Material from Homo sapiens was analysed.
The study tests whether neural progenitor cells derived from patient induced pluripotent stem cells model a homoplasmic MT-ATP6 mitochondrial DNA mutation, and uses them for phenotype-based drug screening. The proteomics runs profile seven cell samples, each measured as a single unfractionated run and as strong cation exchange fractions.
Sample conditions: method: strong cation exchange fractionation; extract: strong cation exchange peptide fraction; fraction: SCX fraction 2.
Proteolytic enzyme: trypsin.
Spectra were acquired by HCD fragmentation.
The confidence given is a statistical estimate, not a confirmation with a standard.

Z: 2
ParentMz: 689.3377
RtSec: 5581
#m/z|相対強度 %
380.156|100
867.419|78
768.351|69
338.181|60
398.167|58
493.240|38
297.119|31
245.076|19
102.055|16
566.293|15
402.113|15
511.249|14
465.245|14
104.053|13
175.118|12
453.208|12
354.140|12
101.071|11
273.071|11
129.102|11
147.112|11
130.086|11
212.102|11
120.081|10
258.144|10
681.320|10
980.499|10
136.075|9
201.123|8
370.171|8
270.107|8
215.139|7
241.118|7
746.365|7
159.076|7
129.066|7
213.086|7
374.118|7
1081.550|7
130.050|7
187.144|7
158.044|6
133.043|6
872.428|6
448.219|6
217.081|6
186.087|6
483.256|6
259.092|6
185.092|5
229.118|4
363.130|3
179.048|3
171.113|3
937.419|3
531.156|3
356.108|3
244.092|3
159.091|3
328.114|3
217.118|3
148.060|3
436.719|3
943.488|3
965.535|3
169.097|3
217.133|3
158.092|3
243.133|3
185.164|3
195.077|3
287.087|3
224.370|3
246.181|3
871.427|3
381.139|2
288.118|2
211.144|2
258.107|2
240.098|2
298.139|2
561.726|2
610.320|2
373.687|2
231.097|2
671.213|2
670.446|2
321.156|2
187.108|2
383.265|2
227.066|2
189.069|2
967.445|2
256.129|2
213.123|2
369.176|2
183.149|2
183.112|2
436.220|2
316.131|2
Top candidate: (-17.03)-QGQTLVSDIDYR
Confidence: 99%
PTMs: cyclisation to pyroglutamate on the N-terminus; Backbone bonds with an ion: 9 of 11; Protein: Nebulin (NEB, P20929); Neutral mass: 1376.661 Da
Fragment assignments: 101.071 Q immonium | 136.075 Y immonium | 158.092 y1-NH3 | 169.097 internal-VS-H2O | 175.118 y1 | 186.087 internal-GQ | 187.108 internal-VS | 187.144 internal-TL-CO | 201.123 internal-DI-CO | 215.139 internal-TL | 229.118 internal-DI | 297.119 b3 | 321.156 y2-NH3 | 338.181 y2 | 370.171 a4 | 380.156 b4-H2O | 381.139 b4-NH3 | 398.167 b4 | 453.208 y3 | 483.256 a5 | 493.240 b5-H2O | 511.249 b5 | 566.293 y4 | 610.320 b6 | 681.320 y5 | 768.351 y6 | 867.419 y7 | 980.499 y8 | 1081.550 y9